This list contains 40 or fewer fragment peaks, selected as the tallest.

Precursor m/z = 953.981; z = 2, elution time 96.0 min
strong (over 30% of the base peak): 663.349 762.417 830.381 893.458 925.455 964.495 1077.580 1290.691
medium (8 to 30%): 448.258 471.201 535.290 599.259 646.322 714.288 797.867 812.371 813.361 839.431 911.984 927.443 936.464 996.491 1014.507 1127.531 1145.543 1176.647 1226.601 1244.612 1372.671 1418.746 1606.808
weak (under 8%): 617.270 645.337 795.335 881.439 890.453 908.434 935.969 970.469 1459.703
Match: AGTAGMQNVLAMVQSGMIK (99%)
Molecular formula: C79H139N23O25S3; Backbone bonds with an ion: 12 of 18; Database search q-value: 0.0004; Order not fixed by the main ion series: A1-T3, G5-M6, G16-K19
Peak assignments: 448.258 -> y4; 471.201 -> b6-H2O; 535.290 -> y5; 599.259 -> b7-H2O; 617.270 -> b7; 645.337 -> y6-H2O; 646.322 -> y6-NH3; 663.349 -> y6; 714.288 -> b8-NH3; 762.417 -> y7; 812.371 -> b9-H2O; 813.361 -> b9-NH3; 830.381 -> b9; 839.431 -> y16^2; 881.439 -> y17-NH3^2; 893.458 -> y8; 925.455 -> b10-H2O; 964.495 -> y9; 996.491 -> b11-H2O; 1014.507 -> b11; 1077.580 -> y10; 1127.531 -> b12-H2O; 1145.543 -> b12; 1176.647 -> y11; 1226.601 -> b13-H2O; 1244.612 -> b13; 1290.691 -> y12; 1372.671 -> b14; 1418.746 -> y13; 1459.703 -> b15; 1606.808 -> y15

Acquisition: The proteins were cleaved with trypsin. Note that the data were acquired on LTQ Orbitrap Velos with CID fragmentation.